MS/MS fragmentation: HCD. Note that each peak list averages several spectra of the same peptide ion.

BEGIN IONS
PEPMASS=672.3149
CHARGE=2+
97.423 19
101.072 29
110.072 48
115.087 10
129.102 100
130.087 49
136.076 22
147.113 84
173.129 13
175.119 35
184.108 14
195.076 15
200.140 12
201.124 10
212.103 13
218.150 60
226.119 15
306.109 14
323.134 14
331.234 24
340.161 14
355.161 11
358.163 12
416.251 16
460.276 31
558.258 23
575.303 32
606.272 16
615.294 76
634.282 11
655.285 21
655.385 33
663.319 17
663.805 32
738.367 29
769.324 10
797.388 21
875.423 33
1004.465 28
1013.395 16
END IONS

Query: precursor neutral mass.
First m/z − 1.00728, then × 2: 1342.615 Da.

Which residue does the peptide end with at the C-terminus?
It is lysine (K).

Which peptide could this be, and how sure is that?
NPQEHYN(+0.98)ELAK - near certain

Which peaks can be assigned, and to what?
| m/z | ion |
|---|---|
| 101.07 | immonium Q |
| 110.07 | immonium H |
| 129.10 | y1-H2O |
| 130.09 | y1-NH3 |
| 136.08 | immonium Y |
| 147.11 | y1 |
| 184.11 | a2 |
| 195.08 | b2-NH3 |
| 200.14 | y2-H2O |
| 201.12 | y2-NH3 |
| 212.10 | b2 |
| 218.15 | y2 |
| 226.12 | PQ internal |
| 323.13 | b3-NH3 |
| 331.23 | y3 |
| 340.16 | b3 |
| 355.16 | PQE internal |
| 358.16 | N(+0.98)EL internal |
| 460.28 | y4 |
| 575.30 | y5 |
| 615.29 | y10^2 |
| 655.29 | PQEHY internal |
| 663.81 | prec-NH3^2 |
| 738.37 | y6 |
| 769.32 | b6 |
| 875.42 | y7 |
| 1004.47 | y8 |
| 1013.40 | b8 |